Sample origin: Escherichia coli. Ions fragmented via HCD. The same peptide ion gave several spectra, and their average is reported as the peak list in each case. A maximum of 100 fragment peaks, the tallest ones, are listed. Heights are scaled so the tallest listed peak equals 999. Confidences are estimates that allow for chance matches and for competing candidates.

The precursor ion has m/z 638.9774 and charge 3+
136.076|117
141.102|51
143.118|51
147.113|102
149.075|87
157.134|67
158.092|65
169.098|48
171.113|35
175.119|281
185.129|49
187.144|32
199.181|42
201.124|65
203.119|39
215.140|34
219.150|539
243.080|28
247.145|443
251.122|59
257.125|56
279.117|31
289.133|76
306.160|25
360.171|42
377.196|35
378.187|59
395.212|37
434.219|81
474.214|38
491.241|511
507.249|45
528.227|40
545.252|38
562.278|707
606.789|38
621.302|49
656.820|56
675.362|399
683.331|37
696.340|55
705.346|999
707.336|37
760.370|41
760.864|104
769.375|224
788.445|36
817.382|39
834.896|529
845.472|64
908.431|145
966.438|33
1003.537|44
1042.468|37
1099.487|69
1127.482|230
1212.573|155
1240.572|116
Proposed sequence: VFMQPASEGTGIIAGGAMR and a sodium ion in place of a proton (+21.982 Da), position not fixed by the fragments 99%
From protein: Small ribosomal subunit protein uS5 (rpsE, P0A7W1)
Organism: Escherichia coli
Matched peaks: y1 = 175.12 | y2 = 306.16 | y3 = 377.20 | y4 = 434.22 | y5 = 491.24 | y6 = 562.28 | y7 = 675.36 | y8 = 788.45 | y9 = 845.47 | y11 = 1003.54 | y13 2+ = 621.30 | y14 2+ = 656.82 | y15 2+ = 705.35 | y16 2+ = 769.38 | y17 2+ = 834.90 | y18 2+ = 908.43 | b2 = 247.15 | b3 = 378.19 | b11 = 1127.48 | b12 = 1240.57 | y1-NH3 = 158.09 | y2-NH3 = 289.13 | y5-NH3 = 474.21 | y6-NH3 = 545.25 | y15-H2O 2+ = 696.34 | y16-H2O 2+ = 760.37 | y16-NH3 2+ = 760.86 | b3-H2O = 360.17 | a2 = 219.15 | a11 = 1099.49 | a12 = 1212.57 | internal PA-CO = 141.10 | internal GI-CO = 143.12 | internal IA-CO = 157.13 | internal PA = 169.10 | internal GI = 171.11 | internal IA = 185.13 | internal FM-CO = 251.12 | internal AGGA = 257.13 | internal FM = 279.12